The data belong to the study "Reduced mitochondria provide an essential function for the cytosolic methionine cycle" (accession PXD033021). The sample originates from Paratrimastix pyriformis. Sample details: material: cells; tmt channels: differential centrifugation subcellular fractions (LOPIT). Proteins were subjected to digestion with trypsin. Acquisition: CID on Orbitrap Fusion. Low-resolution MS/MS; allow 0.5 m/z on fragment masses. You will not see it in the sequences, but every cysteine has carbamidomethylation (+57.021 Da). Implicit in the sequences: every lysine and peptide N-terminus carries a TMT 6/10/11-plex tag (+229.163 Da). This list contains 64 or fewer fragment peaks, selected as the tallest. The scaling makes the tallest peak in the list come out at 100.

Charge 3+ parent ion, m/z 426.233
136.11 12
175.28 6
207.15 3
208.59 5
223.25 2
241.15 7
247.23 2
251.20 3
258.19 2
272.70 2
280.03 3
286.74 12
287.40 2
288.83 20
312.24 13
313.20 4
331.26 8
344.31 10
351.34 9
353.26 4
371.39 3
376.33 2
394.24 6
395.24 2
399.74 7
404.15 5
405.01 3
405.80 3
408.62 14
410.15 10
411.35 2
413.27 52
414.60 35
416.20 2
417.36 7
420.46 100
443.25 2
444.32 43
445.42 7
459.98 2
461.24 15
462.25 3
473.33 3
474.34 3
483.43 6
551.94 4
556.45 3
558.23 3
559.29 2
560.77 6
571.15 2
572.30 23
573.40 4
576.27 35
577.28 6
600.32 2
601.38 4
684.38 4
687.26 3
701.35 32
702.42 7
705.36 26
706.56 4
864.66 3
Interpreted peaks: immonium Y = 136.11, y1 = 175.28, y3^2+ = 207.15, b3^2+ = 286.74, y4^2+ = 288.83, y2 = 312.24, b1 = 331.26, y5-18^2+ = 344.31, b4^2+ = 351.34, y5^2+ = 353.26, y6-17^2+ or y6-18^2+ = 408.62, y3 = 413.27, y6^2+ = 417.36, precursor-18^3+ = 420.46, b2 = 444.32, b2 isotope = 445.42, b6^2+ = 483.43, b7^2+ = 551.94, b3 = 572.30, b3 isotope = 573.40, y4 = 576.27, y4 isotope = 577.28, b4 = 701.35, b4 isotope = 702.42, y5 = 705.36
Candidate: TIQEYTHR [0.99]
Molecular formula: C53[13C]4H90N15[15N]O17
Calculated mass: 1275.6774 Da
Backbone bonds with an ion: 7 of 7
Observed mass: 1275.677 Da
Stretches of unproven order: none